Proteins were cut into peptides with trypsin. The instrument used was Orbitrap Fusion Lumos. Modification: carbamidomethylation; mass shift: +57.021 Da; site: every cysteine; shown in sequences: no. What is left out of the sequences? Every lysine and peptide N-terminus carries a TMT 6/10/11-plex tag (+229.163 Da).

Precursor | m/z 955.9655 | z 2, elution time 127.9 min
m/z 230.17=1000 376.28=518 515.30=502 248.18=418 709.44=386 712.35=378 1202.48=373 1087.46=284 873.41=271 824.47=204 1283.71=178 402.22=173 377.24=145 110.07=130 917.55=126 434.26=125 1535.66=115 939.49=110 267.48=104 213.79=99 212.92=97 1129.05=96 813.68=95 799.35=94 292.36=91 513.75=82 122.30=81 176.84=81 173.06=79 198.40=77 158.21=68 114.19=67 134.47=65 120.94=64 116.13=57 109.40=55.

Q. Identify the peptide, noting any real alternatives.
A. FGYDEMDN[Deamidated]GYLK - near certain

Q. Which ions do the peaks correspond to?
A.
- cleaved tag, 230.17
- y1+, 376.28
- b1+, 377.24
- b2+, 434.26
- y4+, 709.44
- b4+, 712.35
- y5+, 824.47
- y6+, 939.49
- b7+, 1087.46
- b8+, 1202.48
- b11+, 1535.66